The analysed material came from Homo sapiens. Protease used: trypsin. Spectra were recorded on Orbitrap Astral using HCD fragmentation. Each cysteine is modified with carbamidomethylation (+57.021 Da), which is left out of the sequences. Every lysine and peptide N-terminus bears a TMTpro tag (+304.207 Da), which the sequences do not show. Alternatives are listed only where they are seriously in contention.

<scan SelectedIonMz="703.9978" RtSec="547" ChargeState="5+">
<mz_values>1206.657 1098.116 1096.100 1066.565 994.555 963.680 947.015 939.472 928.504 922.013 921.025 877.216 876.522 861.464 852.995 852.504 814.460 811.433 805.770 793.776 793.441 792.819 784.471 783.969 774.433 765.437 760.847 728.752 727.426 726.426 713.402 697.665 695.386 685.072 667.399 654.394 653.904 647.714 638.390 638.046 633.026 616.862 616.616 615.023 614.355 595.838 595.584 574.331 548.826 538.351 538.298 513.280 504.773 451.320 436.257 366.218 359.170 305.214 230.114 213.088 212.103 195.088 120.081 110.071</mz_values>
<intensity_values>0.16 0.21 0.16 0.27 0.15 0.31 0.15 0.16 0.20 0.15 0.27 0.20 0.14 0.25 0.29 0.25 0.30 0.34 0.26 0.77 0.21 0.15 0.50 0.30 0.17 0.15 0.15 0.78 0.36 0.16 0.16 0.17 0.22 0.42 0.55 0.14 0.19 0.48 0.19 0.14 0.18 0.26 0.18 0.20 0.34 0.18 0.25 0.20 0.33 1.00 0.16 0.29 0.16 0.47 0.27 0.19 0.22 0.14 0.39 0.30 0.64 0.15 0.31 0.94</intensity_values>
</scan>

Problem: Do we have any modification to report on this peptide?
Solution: No, none.

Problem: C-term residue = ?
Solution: Residue: lysine (K).

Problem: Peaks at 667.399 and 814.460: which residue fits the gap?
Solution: The step is 147.061; phenylalanine (F) has residue mass 147.068 and matches it.

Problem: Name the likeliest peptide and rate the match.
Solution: MNNKPLFLHHVIMHGIPNFESK (confidence 0.99)

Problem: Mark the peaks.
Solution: y2 538.351 | immonium H 110.071 | b13+++ 728.752 | int. PN 212.103 | y3 667.399 | b8++ M+1 784.471 | y1 451.320 | b12+++ 685.072 | b7++ 727.426 | b10+++ 614.355 | b4++ 548.826 | immonium F 120.081 | b8++ 783.969 | y4 814.460 | y6++ 513.280 | b1 436.257 | b10++ 921.025 | b9++ 852.504 | int. PNF 359.170 | b15+++ 793.441 | y5 928.504 | b6++ 653.904 | b14+++ 774.433 | y6-NH3++ 504.773 | int. HG 195.088 | intact tag 305.214